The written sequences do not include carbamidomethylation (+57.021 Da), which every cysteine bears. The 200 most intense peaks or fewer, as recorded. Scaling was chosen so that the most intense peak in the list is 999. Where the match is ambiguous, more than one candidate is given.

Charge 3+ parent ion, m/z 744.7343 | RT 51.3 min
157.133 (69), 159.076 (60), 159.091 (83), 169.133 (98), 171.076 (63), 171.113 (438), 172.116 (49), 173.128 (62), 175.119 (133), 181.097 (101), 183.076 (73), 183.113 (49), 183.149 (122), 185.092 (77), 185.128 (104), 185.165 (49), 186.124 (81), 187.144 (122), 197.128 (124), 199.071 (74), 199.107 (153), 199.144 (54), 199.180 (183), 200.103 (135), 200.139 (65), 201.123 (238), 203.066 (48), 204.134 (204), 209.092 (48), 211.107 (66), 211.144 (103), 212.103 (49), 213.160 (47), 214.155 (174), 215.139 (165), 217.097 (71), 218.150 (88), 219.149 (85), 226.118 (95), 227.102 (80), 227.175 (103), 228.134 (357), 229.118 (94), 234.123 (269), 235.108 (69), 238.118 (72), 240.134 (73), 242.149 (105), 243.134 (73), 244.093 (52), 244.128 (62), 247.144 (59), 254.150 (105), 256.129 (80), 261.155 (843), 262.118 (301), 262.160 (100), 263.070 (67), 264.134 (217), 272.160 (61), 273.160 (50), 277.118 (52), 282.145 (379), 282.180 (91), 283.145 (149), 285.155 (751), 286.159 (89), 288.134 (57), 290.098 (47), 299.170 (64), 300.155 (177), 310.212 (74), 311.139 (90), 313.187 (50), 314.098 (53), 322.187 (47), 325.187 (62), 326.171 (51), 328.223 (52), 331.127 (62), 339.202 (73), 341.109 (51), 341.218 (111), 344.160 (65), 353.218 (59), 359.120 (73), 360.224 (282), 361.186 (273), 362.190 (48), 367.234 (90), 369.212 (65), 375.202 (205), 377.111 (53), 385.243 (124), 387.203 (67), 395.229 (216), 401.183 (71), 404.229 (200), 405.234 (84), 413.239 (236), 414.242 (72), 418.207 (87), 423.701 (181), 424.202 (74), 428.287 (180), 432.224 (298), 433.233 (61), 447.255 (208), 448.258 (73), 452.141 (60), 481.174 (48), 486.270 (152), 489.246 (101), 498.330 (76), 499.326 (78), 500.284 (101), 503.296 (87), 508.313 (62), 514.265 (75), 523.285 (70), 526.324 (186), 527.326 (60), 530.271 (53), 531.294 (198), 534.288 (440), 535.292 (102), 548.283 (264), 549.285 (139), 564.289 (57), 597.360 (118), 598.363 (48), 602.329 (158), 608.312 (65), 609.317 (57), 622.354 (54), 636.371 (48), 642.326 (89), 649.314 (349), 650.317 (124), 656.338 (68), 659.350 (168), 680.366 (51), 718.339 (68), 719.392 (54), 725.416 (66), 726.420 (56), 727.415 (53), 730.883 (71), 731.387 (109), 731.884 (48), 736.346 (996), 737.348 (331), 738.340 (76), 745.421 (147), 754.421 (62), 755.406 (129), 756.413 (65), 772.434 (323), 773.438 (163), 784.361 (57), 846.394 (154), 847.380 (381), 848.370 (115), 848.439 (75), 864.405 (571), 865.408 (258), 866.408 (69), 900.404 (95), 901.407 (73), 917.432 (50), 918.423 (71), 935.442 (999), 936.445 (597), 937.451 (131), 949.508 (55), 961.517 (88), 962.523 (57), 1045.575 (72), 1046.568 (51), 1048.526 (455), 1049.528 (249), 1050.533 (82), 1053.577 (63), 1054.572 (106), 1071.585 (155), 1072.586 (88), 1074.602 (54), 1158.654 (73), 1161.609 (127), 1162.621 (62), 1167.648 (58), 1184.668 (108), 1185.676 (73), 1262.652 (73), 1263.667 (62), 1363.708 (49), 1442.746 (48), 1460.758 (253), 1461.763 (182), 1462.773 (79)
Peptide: GINFVQIPTTLLAQSDSSVGGK (prob. 99%)
Theoretical neutral mass: 2231.1798 Da
Precursor error: +0.6 ppm
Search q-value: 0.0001
From protein: 3-dehydroquinate synthase (aroB, A3DDJ2)
Residues whose order the peaks leave open: G1-I2, G21-K22
Assigned peaks:
- int(LA-CO), 157.133
- b2, 171.113
- b2 iso1, 172.116
- int(PT-H2O), 181.097
- int(IP-CO), 183.149
- int(LA), 185.128
- y2-H2O, 186.124
- int(TL-CO), 187.144
- int(TL-H2O), 197.128
- int(PT), 199.107
- int(LL-CO), 199.180
- int(AQ), 200.103
- int(IN-CO), 200.139
- int(SD), 203.066
- y2, 204.134
- int(IP), 211.144
- int(QI-CO), 214.155
- int(TL), 215.139
- int(FV-CO), 219.149
- int(LL), 227.175
- int(IN), 228.134
- int(NF-CO), 234.123
- int(QI), 242.149
- y3-NH3, 244.128
- int(FV), 247.144
- y3, 261.155
- int(NF), 262.118
- y3 iso1, 262.160
- int(PTT-H2O), 282.145
- b3, 285.155
- b3 iso1, 286.159
- int(SDS), 290.098
- int(PTT), 300.155
- int(TLL-H2O), 310.212
- int(LAQ), 313.187
- int(TLL), 328.223
- int(QSD), 331.127
- int(QIP), 339.202
- int(VQI), 341.218
- y4, 360.224
- int(NFV), 361.186
- int(NFV) iso1, 362.190
- int(INF), 375.202
- a4, 404.229
- a4 iso1, 405.234
- int(IPTT), 413.239
- int(IPTT) iso1, 414.242
- y9-H2O++, 423.701
- y9-H2O++ iso1, 424.202
- b4, 432.224
- y5, 447.255
- y5 iso1, 448.258
- int(NFVQ), 489.246
- a5, 503.296
- b5-NH3, 514.265
- int(PTTLL), 526.324
- int(PTTLL) iso1, 527.326
- b5, 531.294
- y6, 534.288
- y6 iso1, 535.292
- int(PTTLLA), 597.360
- int(PTTLLA) iso1, 598.363
- b6-NH3, 642.326
- y7, 649.314
- y7 iso1, 650.317
- b6, 659.350
- y8-H2O, 718.339
- y15++, 730.883
- y15++ iso1, 731.387
- y15++ iso2, 731.884
- y8, 736.346
- y8 iso1, 737.348
- b7-H2O, 754.421
- b7-NH3, 755.406
- b7-NH3 iso1, 756.413
- b7, 772.434
- b7 iso1, 773.438
- y9-H2O, 846.394
- y9-NH3, 847.380
- y9, 864.405
- y9 iso1, 865.408
- y9 iso2, 866.408
- y10-H2O, 917.432
- y10-NH3, 918.423
- y10, 935.442
- y10 iso1, 936.445
- y10 iso2, 937.451
- y11, 1048.526
- y11 iso1, 1049.528
- y11 iso2, 1050.533
- b10-H2O, 1053.577
- b10, 1071.585
- b10 iso1, 1072.586
- y12, 1161.609
- y12 iso1, 1162.621
- b11-NH3, 1167.648
- b11, 1184.668
- b11 iso1, 1185.676
- y13, 1262.652
- y14, 1363.708
- y15-H2O, 1442.746
- y15, 1460.758
- y15 iso1, 1461.763
- y15 iso2, 1462.773

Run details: Sample details: organism: SEM1b microbial consortium (Ruminiclostridium thermocellum, Coprothermobacter proteolyticus, Methanothermobacter thermautotrophicus and others); material: cells from culture; medium: spruce cellulose medium; time: 13 h. The proteins had been digested by trypsin. Spectra were recorded on Q Exactive using HCD fragmentation.